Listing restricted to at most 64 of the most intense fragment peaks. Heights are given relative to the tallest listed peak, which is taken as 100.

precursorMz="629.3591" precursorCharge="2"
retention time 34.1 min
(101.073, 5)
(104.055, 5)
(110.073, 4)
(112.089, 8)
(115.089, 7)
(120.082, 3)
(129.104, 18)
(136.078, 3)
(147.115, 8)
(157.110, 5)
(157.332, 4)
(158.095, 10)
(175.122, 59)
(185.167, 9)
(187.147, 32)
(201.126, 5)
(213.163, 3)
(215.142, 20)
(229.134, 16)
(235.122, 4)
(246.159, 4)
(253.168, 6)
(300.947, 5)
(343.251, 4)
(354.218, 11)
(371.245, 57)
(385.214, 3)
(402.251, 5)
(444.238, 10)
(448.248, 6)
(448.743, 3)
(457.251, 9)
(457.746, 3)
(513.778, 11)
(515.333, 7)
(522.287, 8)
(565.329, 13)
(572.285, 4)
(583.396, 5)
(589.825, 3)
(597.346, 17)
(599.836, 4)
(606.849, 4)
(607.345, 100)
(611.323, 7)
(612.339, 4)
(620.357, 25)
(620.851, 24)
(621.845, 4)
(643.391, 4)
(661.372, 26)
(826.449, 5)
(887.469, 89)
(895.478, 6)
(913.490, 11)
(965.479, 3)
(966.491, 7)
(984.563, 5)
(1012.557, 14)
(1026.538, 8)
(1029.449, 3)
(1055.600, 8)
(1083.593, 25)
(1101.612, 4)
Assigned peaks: 112.09 Imm-R-NH3; 157.11 y_1-H2O; 158.10 y_1-NH3; 175.12 y_1; 187.15 a_2; 215.14 b_2; 229.13 y_2-NH3; 246.16 y_2; 343.25 a_3; 354.22 b_3-NH3; 371.25 b_3; 444.24 y_9++; 457.25 b_9++; 513.78 y_10-NH3++; 522.29 y_10++; 597.35 b_5; 620.36 parent-H2O++; 620.85 parent-NH3++; 661.37 y_7; 826.45 b_8; 887.47 y_9; 895.48 b_9-H2O; 913.49 b_9; 984.56 a_10; 1012.56 b_10; 1026.54 y_10-NH3; 1055.60 a_11; 1083.59 b_11
Interpretation: TLRPEGTASVAR (confidence 99%)
Modified residues: none; Molecular formula: C52H92N18O18; Error: +15.8 ppm; Share of listed intensity explained: 65%; Bond coverage: 7 of 11; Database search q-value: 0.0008; Protein: Histidine--tRNA ligase (hisS, A0A1D2L7L8); Location: 77-88; Measured neutral mass: 1256.704 Da; Stretches of unproven order: T1-L2, P4-E5, G6-A8

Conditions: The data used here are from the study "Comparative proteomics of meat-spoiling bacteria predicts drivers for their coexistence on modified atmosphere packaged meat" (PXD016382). Sample details: material: bacterial cells; medium: meat simulation medium; time: exponential growth phase. Proteolysis was carried out with trypsin. The spectra come from Q Exactive HF-X, and fragmentation was by HCD.